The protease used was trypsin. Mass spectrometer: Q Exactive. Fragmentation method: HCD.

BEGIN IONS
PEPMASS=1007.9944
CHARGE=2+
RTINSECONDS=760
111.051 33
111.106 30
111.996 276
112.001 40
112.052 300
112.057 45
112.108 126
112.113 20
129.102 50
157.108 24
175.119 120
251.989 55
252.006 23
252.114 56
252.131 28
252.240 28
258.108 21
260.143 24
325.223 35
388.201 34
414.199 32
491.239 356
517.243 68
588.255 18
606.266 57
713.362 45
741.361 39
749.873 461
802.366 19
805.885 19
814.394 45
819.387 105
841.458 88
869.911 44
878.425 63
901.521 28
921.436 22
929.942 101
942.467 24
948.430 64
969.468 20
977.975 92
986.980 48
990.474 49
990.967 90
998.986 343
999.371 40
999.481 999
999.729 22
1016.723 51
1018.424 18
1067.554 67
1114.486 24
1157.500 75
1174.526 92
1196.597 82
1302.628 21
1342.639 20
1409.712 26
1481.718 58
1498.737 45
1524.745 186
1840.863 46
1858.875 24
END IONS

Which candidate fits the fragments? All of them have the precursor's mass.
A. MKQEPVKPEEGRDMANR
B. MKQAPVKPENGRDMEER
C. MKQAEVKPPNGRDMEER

It's A: MKQEPVKPEEGRDMANR. Matching b and y ions: 22 for A, 7 for B and 7 for C.

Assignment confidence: 99%
Annotation:
157.108  y1-H2O
175.119  y1
258.108  internal QE
260.143  b2
325.223  internal PVK
388.201  b3
491.239  y4
517.243  b4
588.255  y5-H2O
606.266  y5
713.362  b6
741.361  y13-NH3++
749.873  y13++
802.366  y7-NH3
805.885  y14-NH3++
814.394  y14++
819.387  y7
841.458  b7
869.911  y15-NH3++
878.425  y15++
942.467  y16++
948.430  y8
998.986  prec-H2O++
999.481  prec-NH3++
1067.554  b9
1157.500  y10-NH3
1174.526  y10
1196.597  b10
1302.628  y11
1409.712  b12
1481.718  y13-NH3
1498.737  y13
1524.745  b13
1840.863  b16